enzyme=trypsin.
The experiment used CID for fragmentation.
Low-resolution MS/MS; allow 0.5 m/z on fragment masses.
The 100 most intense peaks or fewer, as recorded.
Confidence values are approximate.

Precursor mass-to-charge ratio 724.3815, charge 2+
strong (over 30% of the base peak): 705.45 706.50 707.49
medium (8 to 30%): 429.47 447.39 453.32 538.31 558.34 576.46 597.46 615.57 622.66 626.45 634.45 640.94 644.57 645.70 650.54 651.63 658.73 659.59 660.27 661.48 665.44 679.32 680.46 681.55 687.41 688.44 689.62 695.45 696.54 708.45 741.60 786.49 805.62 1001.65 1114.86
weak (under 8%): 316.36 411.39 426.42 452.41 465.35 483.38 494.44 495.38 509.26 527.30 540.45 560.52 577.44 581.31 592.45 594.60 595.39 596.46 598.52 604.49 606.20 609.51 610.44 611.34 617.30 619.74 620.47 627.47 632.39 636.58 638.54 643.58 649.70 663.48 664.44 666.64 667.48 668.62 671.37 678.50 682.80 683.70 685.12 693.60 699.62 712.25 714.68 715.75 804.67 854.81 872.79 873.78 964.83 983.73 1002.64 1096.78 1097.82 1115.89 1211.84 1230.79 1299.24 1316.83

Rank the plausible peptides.
EKVSSIDLEIDSL [firm]

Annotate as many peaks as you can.
447.39 y4 | 576.46 y5 +E | 689.62 y6 +L | 804.67 y7 +D | 660.27 y12(2+) | 644.57 b6 | 872.79 b8 +DL | 1001.65 b9 +E | 1114.86 b10 +I | 615.57 b11(2+) +D | 1316.83 b12 +S | 316.36 y3-H2O | 429.47 y4-H2O | 786.49 y7-H2O | 426.42 b4-H2O | 626.45 b6-H2O | 741.60 b7-H2O | 983.73 b9-H2O | 1096.78 b10-H2O | 1211.84 b11-H2O | 645.70 b6 13C | 1002.64 b9 13C | 1115.89 b10 13C

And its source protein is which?
Zyxin (ZYX, Q15942), residues 139 to 151.